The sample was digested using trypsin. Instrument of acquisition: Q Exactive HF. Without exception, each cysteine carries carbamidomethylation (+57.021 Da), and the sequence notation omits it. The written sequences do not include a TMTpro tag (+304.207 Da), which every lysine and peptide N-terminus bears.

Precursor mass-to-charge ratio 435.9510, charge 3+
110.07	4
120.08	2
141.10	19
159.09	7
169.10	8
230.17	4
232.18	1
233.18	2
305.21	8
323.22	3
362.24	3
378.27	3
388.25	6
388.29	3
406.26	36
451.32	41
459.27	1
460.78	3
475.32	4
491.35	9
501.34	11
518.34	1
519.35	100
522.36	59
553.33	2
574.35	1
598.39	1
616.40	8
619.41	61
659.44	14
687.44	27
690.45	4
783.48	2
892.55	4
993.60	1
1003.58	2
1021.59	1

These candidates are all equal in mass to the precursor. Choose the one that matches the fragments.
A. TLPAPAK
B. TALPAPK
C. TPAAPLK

Answer: A, TLPAPAK. b and y ions matched to peaks: 8 for A, 4 for B and 3 for C.

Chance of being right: 99%
Assigned peaks:
mz,ion
519.35,b(2)
619.41,y(3)
522.36,y(2)
451.32,y(1)
406.26,b(1)
687.44,b(4)
141.10,PA-CO internal
659.44,a(4)
501.34,b(2)-H2O
491.35,a(2)
616.40,b(3)
169.10,PA internal
305.21,whole tag
690.45,y(4)
378.27,a(1)
598.39,b(3)-H2O